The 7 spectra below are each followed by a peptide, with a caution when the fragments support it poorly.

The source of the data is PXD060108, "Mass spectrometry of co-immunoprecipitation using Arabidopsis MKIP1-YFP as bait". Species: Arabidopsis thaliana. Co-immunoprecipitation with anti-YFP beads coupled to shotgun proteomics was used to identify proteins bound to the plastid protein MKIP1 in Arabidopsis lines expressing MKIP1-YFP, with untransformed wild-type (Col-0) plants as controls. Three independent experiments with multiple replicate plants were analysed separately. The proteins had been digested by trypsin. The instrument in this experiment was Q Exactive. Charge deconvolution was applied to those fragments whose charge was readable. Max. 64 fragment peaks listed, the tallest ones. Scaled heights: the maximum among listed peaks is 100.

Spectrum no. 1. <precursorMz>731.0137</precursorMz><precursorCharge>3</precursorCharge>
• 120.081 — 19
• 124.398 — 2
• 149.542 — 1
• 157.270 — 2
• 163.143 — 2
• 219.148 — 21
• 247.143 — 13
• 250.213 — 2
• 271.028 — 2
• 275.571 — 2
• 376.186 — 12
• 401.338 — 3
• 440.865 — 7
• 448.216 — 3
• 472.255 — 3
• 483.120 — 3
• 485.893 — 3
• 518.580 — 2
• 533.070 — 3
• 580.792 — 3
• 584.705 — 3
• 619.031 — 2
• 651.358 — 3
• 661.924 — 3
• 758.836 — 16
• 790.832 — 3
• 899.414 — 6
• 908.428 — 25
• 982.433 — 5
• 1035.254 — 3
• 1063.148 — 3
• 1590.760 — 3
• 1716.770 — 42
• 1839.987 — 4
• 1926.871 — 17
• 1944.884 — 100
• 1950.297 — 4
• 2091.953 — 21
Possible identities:
#1 VFEVSLADLQGDEDNAYRK and a sodium ion in place of a proton (+21.982 Da), position not fixed by the fragments - 40%
#2 anything else - 60%
Marked peaks: 1944.884 is y(17); 1716.770 is y(15); 908.428 is y(16)^2; 219.148 is a(2); 2091.953 is y(18); 120.081 is immonium F; 1926.871 is y(17)-18; 758.836 is y(13)^2; 247.143 is b(2); 376.186 is b(3); 899.414 is y(16)-18^2; 651.358 is y(5); 448.216 is y(7)^2

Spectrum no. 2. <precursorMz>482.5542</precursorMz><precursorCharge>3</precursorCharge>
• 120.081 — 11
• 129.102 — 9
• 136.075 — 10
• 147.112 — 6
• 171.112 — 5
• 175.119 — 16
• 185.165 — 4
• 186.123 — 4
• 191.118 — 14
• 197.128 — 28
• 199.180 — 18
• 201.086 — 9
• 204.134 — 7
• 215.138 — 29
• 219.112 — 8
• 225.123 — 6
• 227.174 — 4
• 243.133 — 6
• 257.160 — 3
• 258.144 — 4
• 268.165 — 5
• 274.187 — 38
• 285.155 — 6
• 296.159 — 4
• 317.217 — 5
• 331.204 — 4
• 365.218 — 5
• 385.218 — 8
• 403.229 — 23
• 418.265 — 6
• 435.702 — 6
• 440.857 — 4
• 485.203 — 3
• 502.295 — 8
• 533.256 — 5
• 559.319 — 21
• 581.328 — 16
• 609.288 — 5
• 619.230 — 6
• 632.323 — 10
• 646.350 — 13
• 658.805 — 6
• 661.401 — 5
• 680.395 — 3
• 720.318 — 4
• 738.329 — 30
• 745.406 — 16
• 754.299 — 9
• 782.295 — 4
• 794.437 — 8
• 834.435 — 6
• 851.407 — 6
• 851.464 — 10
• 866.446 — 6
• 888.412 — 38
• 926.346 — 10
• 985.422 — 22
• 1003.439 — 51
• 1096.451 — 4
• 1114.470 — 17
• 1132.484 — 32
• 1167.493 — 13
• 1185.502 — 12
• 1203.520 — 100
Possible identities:
#1 ELAEDGYSGVEVR and a sodium ion in place of a proton (+21.982 Da), position not fixed by the fragments - 90%
Marked peaks: 1203.520 is y(11); 1003.439 is y(9); 274.187 is y(2); 1132.484 is y(10); 215.138 is a(2); 403.229 is y(3); 559.319 is y(5); 1114.470 is y(10)-18; 175.119 is y(1); 646.350 is y(6); 1185.502 is y(11)-18; 136.075 is immonium Y; 926.346 is b(9)-18; 201.086 is int(AE); 502.295 is y(4); 385.218 is y(3)-18; 243.133 is b(2); 619.230 is b(6)-18; 225.123 is b(2)-18; 658.805 is y(12)^2; 782.295 is b(7)-18; 296.159 is b(3)-18; 257.160 is y(2)-17

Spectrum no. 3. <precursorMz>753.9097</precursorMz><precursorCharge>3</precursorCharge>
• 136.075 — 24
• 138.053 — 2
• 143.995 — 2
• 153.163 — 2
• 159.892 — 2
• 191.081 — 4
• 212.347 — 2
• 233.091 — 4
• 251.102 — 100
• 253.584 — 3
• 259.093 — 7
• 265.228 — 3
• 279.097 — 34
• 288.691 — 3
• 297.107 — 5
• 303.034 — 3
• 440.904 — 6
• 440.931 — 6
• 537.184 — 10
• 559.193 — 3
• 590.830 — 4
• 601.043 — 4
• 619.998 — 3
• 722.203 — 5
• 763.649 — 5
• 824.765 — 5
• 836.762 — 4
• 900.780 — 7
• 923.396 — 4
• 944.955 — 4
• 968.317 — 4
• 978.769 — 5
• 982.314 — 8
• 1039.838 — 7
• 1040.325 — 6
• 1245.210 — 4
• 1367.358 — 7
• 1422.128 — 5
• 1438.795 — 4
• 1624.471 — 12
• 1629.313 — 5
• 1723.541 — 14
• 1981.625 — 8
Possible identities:
#1 DYEEVGAEGGDDEEDEGEDY plus a calcium ion in place of two protons (+37.947 Da), site not determined - 40%
#2 anything else - 60%
Marked peaks: 251.102 is a(2); 279.097 is b(2); 136.075 is immonium Y; 1723.541 is y(16); 1624.471 is y(15); 537.184 is b(4); 1981.625 is y(18); 259.093 is int(EE); 1367.358 is y(12); 297.107 is y(2)

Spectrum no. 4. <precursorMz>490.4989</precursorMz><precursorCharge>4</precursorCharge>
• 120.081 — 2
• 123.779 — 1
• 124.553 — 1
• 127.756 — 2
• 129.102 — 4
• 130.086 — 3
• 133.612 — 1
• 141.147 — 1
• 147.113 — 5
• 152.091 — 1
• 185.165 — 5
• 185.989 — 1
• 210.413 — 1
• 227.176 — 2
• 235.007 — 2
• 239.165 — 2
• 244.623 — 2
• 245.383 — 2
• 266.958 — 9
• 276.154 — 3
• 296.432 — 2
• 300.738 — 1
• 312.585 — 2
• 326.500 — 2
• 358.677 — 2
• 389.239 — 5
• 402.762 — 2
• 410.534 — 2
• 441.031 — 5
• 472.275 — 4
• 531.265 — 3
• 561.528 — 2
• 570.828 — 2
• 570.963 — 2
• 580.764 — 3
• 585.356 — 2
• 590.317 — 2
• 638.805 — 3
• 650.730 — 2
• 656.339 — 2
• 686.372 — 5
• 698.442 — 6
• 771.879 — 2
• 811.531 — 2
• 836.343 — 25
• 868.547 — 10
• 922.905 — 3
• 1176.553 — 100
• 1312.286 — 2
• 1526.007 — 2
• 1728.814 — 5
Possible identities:
#1 VLQNDIDLLNPPAELEK + a calcium ion in place of two protons (+37.947 Da) (site open) - 40%
#2 anything else - 60%
Marked peaks: 1176.553 is b(10); 836.343 is b(7); 1728.814 is y(15)-18; 147.113 is y(1); 686.372 is y(6); 185.165 is a(2); 389.239 is y(3); 129.102 is y(1)-18; 276.154 is y(2); 130.086 is y(1)-17; 638.805 is y(11)^2; 227.176 is int(LL)

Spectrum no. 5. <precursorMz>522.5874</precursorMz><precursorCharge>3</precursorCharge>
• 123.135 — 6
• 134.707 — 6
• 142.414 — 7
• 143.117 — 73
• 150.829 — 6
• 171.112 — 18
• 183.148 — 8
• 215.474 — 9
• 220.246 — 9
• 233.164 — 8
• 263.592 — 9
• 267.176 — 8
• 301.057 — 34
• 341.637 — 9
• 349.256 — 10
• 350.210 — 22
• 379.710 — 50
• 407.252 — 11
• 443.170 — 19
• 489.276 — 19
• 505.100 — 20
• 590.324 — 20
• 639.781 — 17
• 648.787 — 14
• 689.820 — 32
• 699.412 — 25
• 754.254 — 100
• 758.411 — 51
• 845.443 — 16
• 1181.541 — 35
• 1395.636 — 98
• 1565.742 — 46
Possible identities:
#1 GIVDSEDLPLNISR + a calcium ion in place of two protons (+37.947 Da) (site open) - 40%
#2 anything else - 60%
Marked peaks: 754.254 is b(7); 1395.636 is y(12); 143.117 is a(2); 1565.742 is prec; 1181.541 is y(10); 699.412 is y(6); 350.210 is y(6)^2; 489.276 is y(4); 171.112 is b(2); 639.781 is y(11)-18^2; 648.787 is y(11)^2

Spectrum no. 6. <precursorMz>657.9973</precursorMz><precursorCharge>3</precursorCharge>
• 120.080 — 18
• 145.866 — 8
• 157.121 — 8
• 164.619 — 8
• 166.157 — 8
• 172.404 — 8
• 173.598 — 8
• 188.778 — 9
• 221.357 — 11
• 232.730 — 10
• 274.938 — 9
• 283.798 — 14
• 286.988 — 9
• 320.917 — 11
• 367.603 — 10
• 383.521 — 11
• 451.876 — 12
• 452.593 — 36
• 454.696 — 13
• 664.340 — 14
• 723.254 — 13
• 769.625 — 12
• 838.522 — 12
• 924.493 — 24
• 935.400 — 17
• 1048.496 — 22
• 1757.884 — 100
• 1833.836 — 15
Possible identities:
#1 DVNEQDVLLFIDNIFR with a sodium ion in place of a proton (+21.982 Da) (unlocalised) - 40%
#2 anything else - 60%
Marked peaks: 1757.884 is y(14); 924.493 is y(7); 1048.496 is b(9); 120.080 is immonium F; 935.400 is b(8); 664.340 is y(5); 723.254 is b(6)

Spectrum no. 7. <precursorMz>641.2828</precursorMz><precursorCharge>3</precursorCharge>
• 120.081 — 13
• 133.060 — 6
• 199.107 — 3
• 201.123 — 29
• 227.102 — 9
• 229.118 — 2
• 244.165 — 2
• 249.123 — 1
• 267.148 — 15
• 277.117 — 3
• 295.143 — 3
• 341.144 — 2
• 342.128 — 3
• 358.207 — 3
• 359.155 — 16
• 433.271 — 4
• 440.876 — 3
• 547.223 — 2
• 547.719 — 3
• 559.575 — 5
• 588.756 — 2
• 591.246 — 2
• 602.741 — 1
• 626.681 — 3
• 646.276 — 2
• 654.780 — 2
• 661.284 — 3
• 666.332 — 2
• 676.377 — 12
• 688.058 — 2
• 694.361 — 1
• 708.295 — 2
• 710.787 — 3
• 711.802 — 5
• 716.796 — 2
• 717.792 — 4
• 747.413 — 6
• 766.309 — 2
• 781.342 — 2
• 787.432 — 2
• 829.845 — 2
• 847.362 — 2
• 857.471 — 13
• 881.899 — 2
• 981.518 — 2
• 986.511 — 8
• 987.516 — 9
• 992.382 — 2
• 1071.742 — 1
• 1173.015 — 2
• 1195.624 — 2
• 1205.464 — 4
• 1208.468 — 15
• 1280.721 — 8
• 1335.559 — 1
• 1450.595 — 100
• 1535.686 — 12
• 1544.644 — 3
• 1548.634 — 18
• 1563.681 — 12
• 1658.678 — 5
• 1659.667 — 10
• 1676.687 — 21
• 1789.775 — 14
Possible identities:
#1 DLQQEIQEGEIEIPEN, carrying a calcium ion in place of two protons (+37.947 Da) at an undetermined site - 40%
#2 anything else - 60%
Marked peaks: 1450.595 is b(12); 201.123 is a(2); 1676.687 is y(14)-17; 1548.634 is y(13)-17; 359.155 is y(3); 1208.468 is b(10); 1789.775 is b(15); 1563.681 is b(13); 1535.686 is a(13); 227.102 is int(PE); 133.060 is y(1); 199.107 is int(PE-28); 342.128 is y(3)-17; 229.118 is b(2); 341.144 is y(3)-18